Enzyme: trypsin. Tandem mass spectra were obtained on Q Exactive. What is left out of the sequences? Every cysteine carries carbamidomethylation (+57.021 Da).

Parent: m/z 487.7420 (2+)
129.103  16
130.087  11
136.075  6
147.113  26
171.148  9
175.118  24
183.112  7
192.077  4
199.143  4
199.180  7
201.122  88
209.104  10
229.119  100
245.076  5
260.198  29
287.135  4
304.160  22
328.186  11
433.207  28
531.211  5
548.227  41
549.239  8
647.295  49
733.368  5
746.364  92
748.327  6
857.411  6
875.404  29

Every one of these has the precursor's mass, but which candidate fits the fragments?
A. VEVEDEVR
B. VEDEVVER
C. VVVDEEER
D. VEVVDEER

D, sequence VEVVDEER.

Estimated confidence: 99%
Assignments:
  171.148 int. VV-CO
  175.118 y1+
  199.143 int. VV
  201.122 a2+
  229.119 b2+
  245.076 int. DE
  287.135 y2-NH3+
  304.160 y2+
  328.186 b3+
  433.207 y3+
  548.227 y4+
  647.295 y5+
  746.364 y6+
  875.404 y7+